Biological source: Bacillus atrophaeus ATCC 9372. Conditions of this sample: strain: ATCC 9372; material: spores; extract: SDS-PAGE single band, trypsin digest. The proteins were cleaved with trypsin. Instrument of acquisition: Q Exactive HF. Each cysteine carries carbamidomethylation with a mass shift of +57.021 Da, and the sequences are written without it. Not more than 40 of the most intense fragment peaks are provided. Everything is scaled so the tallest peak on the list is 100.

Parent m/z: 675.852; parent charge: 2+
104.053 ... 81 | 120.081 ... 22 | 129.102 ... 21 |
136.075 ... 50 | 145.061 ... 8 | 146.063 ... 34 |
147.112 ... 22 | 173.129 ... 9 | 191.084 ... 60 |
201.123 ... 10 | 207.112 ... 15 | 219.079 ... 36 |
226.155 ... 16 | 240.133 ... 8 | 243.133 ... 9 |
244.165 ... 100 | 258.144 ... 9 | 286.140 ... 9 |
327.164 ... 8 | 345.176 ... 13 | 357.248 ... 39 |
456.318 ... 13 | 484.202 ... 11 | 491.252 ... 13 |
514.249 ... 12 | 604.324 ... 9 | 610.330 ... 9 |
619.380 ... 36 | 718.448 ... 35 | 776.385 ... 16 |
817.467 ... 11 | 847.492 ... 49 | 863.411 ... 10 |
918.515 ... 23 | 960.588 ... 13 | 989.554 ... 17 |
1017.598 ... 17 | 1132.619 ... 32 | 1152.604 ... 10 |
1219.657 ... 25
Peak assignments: 147.112 y_1 | 244.165 y_2 | 357.248 y_3 | 456.318 y_4 | 619.380 y_5 | 718.448 y_6 | 847.492 y_7 | 1017.598 y_9 | 1132.619 y_10 | 1219.657 y_11 | 610.330 y_11(2+) | 219.079 b_2 | 129.102 y_1-H2O | 226.155 y_2-H2O | 191.084 a_2 | 243.133 internal LE | 286.140 internal N(+0.98)GL | 491.252 internal EVYV | 104.053 Imm-M | 136.075 Imm-Y
Peptide call: MSN(+0.98)GLEVYVLPK (99%)
Modifications: deamidation on N3
Formula: C61H99N13O19S
Monoisotopic mass: 1349.6901 Da
Protein: Processing protease (BATR1942_06235, A0ABM5LWW2)
Precursor neutral mass: 1349.689 Da